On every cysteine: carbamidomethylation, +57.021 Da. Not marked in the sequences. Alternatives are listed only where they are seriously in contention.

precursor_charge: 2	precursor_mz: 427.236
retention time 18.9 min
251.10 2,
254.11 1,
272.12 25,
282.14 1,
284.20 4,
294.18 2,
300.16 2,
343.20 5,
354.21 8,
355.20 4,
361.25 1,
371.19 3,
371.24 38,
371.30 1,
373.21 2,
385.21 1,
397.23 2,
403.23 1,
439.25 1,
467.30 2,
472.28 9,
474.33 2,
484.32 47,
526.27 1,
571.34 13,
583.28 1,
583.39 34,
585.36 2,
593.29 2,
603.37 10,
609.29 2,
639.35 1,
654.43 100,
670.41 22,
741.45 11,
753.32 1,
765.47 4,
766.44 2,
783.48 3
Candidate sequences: {"SYELLTK": 0.90}
Theoretical neutral mass: 852.4593 Da
Matched intensity: 5%
Bond coverage: 4 of 6
Protein match: Methionine synthase (metH, Q1DAW7)
Position in protein: 479-485
Organism: Myxococcus xanthus
Precursor neutral mass: 852.457 Da
Residues the ladder does not order: L5-K7
Marked peaks:
251.10 2 = b(2),
254.11 1 = none,
272.12 25 = none,
282.14 1 = none,
284.20 4 = none,
294.18 2 = none,
300.16 2 = none,
343.20 5 = none,
354.21 8 = none,
355.20 4 = none,
361.25 1 = y(3),
371.19 3 = none,
371.24 38 = none,
371.30 1 = none,
373.21 2 = none,
385.21 1 = none,
397.23 2 = none,
403.23 1 = none,
439.25 1 = none,
467.30 2 = none,
472.28 9 = none,
474.33 2 = y(4),
484.32 47 = none,
526.27 1 = none,
571.34 13 = none,
583.28 1 = none,
583.39 34 = none,
585.36 2 = y(5)-H2O,
593.29 2 = none,
603.37 10 = y(5),
609.29 2 = none,
639.35 1 = none,
654.43 100 = none,
670.41 22 = none,
741.45 11 = none,
753.32 1 = none,
765.47 4 = none,
766.44 2 = y(6),
783.48 3 = none
Likely interfering peptide: AEAVLPVR [z=2] - b(3) 272.12, b(4) 371.19, y(3) 371.24, y(4) 484.32, y(5) 583.39, y(6) 654.43, y(7) 783.48

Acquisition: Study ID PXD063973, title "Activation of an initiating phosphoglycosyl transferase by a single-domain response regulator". Taxonomy: Myxococcus xanthus DK 1622. Recorded for this sample: strain: DK1622 background; material: cells. Protein digestion was performed with trypsin. Data were collected with HCD fragmentation on Orbitrap Exploris 480.